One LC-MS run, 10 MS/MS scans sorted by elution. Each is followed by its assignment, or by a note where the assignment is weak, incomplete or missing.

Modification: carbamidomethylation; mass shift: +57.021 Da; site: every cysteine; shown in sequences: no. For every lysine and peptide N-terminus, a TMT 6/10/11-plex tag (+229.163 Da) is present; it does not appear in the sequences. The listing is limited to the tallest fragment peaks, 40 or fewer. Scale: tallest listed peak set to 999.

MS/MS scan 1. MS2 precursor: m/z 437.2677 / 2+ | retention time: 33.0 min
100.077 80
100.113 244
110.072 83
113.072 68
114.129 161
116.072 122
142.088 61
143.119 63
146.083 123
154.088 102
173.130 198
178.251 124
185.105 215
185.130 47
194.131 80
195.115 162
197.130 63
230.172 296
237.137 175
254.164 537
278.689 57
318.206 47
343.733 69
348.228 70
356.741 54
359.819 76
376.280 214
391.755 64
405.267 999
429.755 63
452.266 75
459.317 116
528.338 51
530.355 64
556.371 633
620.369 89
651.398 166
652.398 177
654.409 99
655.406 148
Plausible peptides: unassigned

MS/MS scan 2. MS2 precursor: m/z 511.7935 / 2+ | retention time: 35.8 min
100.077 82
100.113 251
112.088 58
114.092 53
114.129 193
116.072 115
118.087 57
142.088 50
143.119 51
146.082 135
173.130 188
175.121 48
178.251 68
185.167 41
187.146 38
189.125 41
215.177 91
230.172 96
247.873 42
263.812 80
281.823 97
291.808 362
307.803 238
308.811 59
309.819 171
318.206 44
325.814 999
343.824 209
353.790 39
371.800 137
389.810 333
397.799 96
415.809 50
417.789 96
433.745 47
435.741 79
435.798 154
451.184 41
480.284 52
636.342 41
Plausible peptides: not identified

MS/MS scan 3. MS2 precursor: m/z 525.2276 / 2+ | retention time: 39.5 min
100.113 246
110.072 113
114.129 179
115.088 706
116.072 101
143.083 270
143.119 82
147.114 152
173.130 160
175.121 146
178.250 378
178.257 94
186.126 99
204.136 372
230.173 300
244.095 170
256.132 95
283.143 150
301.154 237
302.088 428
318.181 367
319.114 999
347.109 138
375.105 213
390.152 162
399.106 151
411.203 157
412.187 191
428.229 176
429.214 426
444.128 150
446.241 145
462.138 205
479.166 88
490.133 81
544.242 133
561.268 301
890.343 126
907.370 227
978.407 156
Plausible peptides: no confident match

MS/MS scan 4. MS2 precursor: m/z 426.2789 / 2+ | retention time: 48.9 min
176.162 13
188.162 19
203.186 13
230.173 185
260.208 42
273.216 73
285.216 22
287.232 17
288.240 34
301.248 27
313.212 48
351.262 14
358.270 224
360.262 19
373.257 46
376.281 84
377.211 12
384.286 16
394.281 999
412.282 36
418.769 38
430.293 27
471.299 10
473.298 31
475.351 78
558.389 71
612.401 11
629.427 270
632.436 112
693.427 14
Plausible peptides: no reliable match

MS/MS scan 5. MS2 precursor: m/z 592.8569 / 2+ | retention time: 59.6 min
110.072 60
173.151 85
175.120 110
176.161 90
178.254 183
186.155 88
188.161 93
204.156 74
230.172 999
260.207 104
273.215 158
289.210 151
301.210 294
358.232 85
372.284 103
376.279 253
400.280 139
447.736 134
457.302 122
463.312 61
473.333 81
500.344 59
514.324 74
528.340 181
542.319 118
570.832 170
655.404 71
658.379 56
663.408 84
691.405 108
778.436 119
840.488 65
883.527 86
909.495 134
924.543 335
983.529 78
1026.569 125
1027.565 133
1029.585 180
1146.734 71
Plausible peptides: unidentified

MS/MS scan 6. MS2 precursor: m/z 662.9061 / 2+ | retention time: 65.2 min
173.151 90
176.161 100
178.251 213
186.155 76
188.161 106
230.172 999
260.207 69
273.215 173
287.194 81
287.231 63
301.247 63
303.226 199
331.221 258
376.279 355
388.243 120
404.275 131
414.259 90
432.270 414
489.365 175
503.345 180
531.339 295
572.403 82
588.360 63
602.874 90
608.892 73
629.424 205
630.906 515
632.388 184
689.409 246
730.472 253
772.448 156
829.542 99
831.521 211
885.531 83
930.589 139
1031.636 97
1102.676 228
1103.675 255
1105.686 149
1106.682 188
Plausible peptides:
  TTVTGM[Oxidation]IK (0.98)
Bonds covered: 7 of 7
From protein: PAS modulated sigma54 specific transcriptional regulator, Fis family (Dhaf_0604, B8FV24)
Residues: 79-86
Fragment matches: tag ion (230.17); a1 (303.23); b1 (331.22); y1 (376.28); a2 (404.28); b2-H2O (414.26); b2 (432.27); y2 (489.37); a3 (503.35); b3 (531.34); y3-CH4SO (572.40); y4-CH4SO (629.42); prec-CH4SO^2 (630.91); b4 (632.39); b5 (689.41); y5-CH4SO (730.47); b6-CH4SO (772.45); y6-CH4SO (829.54); b7-CH4SO (885.53); y7-CH4SO (930.59)

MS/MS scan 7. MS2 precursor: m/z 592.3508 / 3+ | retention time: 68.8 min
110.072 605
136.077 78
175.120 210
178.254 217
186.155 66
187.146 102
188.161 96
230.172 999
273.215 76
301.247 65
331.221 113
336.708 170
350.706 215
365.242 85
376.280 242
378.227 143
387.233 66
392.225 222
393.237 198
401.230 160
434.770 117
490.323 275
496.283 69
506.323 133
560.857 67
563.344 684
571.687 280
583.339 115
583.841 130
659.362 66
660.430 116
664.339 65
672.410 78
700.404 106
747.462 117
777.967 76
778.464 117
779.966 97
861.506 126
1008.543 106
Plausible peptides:
  YIGHTINSGINK (0.99)
Bonds covered: 10 of 11
From protein: Cation diffusion facilitator family transporter (Dhaf_2381, B8FTH6)
Residues: 154-165
Fragment matches: immonium H (110.07); immonium Y (136.08); tag ion (230.17); b4^2 (350.71); a1 (365.24); y1 (376.28); b5-H2O^2 (392.23); b1 (393.24); b5^2 (401.23); y2 (490.32); b2 (506.32); b3 (563.34); y4 (660.43); a4 (672.41); b4 (700.40); y5 (747.46); y6 (861.51)

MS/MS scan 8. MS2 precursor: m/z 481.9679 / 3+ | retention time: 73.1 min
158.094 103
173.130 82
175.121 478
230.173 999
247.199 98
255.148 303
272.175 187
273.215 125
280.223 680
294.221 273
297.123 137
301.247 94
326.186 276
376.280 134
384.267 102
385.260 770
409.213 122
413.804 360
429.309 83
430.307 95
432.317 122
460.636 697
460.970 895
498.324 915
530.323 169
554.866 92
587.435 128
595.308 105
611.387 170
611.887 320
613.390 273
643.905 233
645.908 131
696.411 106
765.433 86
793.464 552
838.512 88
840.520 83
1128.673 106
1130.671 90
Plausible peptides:
  KPM[Oxidation]IDLPR (0.60)
Fragment matches: y1-NH3 (158.09); y1 (175.12); tag ion (230.17); y2-NH3 (255.15); y2 (272.18); b1^2 (294.22); y3 (385.26); prec-CH4SO^3 (460.64); prec-CH4SO^3 M+1 (460.97); b5^2 (530.32); b1 (587.44); y6-CH4SO (696.41); y7-CH4SO (793.46)

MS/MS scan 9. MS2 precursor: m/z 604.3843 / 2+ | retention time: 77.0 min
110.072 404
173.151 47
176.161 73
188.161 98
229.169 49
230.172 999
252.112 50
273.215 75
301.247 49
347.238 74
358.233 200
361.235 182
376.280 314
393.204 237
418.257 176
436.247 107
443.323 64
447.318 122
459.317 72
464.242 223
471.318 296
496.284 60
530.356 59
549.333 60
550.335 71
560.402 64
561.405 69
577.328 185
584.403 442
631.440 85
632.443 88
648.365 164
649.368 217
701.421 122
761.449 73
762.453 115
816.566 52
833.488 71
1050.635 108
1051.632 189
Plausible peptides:
  VTM[Oxidation]ALAK (0.65)
Fragment matches: tag ion (230.17); a1 (301.25); y1 (376.28); y2 (447.32); a3 (549.33); y3 (560.40); b3 (577.33); y4 (631.44); b4 (648.37); b5 (761.45)

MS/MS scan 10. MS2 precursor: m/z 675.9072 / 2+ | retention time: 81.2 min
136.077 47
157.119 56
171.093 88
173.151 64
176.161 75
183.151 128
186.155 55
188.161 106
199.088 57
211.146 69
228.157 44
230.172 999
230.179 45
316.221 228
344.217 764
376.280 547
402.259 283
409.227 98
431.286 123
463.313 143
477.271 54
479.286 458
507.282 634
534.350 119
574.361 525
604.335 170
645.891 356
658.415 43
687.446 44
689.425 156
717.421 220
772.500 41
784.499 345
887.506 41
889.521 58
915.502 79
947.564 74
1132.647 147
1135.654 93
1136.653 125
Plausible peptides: no reliable match

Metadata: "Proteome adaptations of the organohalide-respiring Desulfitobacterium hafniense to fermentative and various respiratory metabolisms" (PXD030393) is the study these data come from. Biological source: Desulfitobacterium hafniense DCB-2. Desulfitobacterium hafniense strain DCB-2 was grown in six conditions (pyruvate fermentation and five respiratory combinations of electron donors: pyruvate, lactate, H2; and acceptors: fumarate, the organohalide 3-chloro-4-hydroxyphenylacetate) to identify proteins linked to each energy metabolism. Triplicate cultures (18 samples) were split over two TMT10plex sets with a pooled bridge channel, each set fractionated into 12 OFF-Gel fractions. Conditions of this sample: strain: DCB-2; material: cells; extract: OFF-Gel peptide fraction; fraction: 12. The digestion used trypsin. The spectra come from Orbitrap Fusion Lumos, and fragmentation was by HCD.